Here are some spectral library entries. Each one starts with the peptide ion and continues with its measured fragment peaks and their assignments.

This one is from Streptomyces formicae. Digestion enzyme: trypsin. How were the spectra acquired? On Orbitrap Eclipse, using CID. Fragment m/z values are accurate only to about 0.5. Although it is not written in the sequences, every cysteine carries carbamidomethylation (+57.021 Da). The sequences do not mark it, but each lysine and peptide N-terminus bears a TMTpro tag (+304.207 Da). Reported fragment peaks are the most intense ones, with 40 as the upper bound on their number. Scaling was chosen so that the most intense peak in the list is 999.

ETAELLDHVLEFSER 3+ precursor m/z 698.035
```text
> 451.24=138
> 508.74=338 y(8)^2
> 509.21=153
> 538.28=252 y(4)
> 551.30=164
> 566.29=169 y(9)^2
> 566.80=139
> 576.29=223
> 577.33=358
> 593.28=181
> 593.88=161
> 606.37=215 b(3)
> 607.31=682 b(8)^2
> 607.81=655
> 608.38=142
> 643.38=139
> 656.85=400 b(9)^2
> 657.38=360
> 657.82=181
> 667.37=316 y(5)
> 677.49=162
> 679.82=264 y(11)^2
> 680.40=292
> 686.44=167
> 735.42=506 b(4)
> 777.82=224
> 778.40=279 b(11)^2
> 780.40=999 y(6)
> 781.38=643 y(6) M+1
> 848.49=251 b(5)
> 849.50=151 b(5) M+1
> 879.45=455 y(7)
> 880.45=324 y(7) M+1
> 961.50=166 b(6)
> 966.96=134
> 968.96=193
> 969.55=349
> 1076.54=430 b(7)
> 1077.59=414
> 1132.48=211
```
Reliability: secure, 99%

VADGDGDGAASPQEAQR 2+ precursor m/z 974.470
```text
> 374.10=63 y(3)
> 404.26=190 b(1)
> 475.31=79 b(2)
> 590.37=645 b(3)
> 683.33=83
> 728.39=247 y(6)
> 762.41=699 b(5)
> 815.43=174 y(7)
> 886.44=111 y(8)
> 933.37=52
> 934.42=834 b(7)
> 934.93=59
> 956.48=153
> 957.40=87
> 965.51=59 parent-H2O^2
> 1014.51=999 y(10)
> 1015.41=180 y(10) M+1
> 1062.49=111 b(9)
> 1133.54=225 b(10)
> 1186.55=907 y(12)
> 1186.96=87
> 1187.58=105
> 1202.51=54 b(11)-H2O
> 1220.43=82
> 1220.76=157 b(11)
> 1340.76=59 y(14)-H2O
> 1358.60=959 y(14)
> 1359.66=144 y(14) M+1
> 1473.68=131 y(15)
> 1544.70=320 y(16)
> 1574.76=95 b(14)
> 1643.79=62
> 1718.80=70
> 1773.85=56 b(16)
> 1787.76=185
> 1788.74=73
> 1789.82=90
> 1790.80=175
> 1791.74=96
> 1792.81=170
```
Reliability: secure, 99%